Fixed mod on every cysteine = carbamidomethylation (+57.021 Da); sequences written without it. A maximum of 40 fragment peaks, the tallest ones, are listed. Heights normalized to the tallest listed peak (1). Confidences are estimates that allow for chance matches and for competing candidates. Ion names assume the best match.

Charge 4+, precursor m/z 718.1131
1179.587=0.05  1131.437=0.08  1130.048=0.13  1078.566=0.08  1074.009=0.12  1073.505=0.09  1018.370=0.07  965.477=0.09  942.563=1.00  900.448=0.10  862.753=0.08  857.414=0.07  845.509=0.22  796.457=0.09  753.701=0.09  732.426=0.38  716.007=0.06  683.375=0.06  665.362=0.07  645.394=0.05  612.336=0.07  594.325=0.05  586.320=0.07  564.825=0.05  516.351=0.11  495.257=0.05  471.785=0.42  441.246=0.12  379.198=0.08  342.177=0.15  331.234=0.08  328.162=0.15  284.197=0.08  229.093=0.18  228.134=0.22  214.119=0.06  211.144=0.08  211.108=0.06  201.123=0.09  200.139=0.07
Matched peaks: 331.23 y3 +ALK; 516.35 y5 +GK; 645.39 y6 +E; 732.43 y7 +S; 845.51 y8 +L; 942.56 y9 +P; 471.79 y9²⁺; 564.83 y10²⁺ +W; 665.36 y12²⁺ +SN; 1073.51 y18²⁺; 716.01 y18³⁺; 1130.05 y19²⁺ +I; 753.70 y19³⁺; 1179.59 y20²⁺ +V; 862.75 y22³⁺ +NN; 900.45 y23³⁺ +L; 284.20 b3 +AVL; 495.26 b5-NH3; 594.33 b6-NH3; 200.14 int KA; 201.12 int LS; 211.14 int PL; 214.12 int NV; 228.13 int LN; 229.09 int NN; 328.16 int NNV; 342.18 int LNN; 441.25 int VLNN; 612.34 int PLSEGK; 1074.01 y18²⁺ 13C
Call: AVLNNVIFCHQEDSNWPLSEGKALK
P(correct): 99%
Mods: only the fixed ones; Monoisotopic mass: 2868.4229 Da; Error: +0.2 ppm; Intensity explained: 86%; Bonds covered: 13 of 24; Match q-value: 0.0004; From protein: DNA repair protein RAD50 (RAD50, Q92878); Protein's organism: Homo sapiens

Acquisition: The sample derives from Homo sapiens. Protease used: trypsin. Instrument: Orbitrap Exploris 480. The software merged each recognised isotope cluster into one peak at charge 1.